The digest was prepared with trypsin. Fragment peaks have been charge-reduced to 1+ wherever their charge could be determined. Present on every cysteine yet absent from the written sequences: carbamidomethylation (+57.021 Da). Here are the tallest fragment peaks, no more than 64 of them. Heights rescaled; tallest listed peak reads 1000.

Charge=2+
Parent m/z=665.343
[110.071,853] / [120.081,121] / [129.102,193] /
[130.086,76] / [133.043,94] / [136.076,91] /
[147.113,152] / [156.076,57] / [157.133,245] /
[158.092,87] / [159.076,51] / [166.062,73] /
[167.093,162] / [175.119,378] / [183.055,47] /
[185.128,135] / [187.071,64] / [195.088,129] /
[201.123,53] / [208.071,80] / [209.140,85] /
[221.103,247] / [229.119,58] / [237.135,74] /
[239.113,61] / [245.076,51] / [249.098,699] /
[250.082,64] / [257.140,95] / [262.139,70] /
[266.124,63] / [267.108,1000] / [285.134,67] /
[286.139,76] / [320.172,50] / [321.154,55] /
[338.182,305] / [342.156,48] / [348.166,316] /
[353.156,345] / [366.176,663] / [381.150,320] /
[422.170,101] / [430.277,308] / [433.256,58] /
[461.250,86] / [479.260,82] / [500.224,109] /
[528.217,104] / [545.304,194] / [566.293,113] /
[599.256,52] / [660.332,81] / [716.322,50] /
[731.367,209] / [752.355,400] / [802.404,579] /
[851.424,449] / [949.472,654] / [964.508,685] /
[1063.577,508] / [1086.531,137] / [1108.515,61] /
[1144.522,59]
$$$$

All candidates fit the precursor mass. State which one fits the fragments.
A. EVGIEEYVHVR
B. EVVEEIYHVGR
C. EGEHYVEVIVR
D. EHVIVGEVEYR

Result: D, EHVIVGEVEYR. Matched b and y ions: 3 for A, 2 for B, 2 for C and 10 for D.

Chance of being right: 99%
Peaks accounted for: y1 = 175.119, y2 = 338.182, y4 = 566.293, y6 = 752.355, y7 = 851.424, y8 = 964.508, y9 = 1063.577, b2 = 267.108, b3 = 366.176, b4 = 479.260, y1-NH3 = 158.092, y2-H2O = 320.172, y2-NH3 = 321.154, b2-H2O = 249.098, b4-H2O = 461.250, a2 = 239.113, int. GE-CO = 159.076, int. GE = 187.071, int. EV-CO = 201.123, int. HV-CO = 209.140, int. EV = 229.119, int. HV = 237.135, int. VGE = 286.139, immonium H = 110.071, immonium Y = 136.076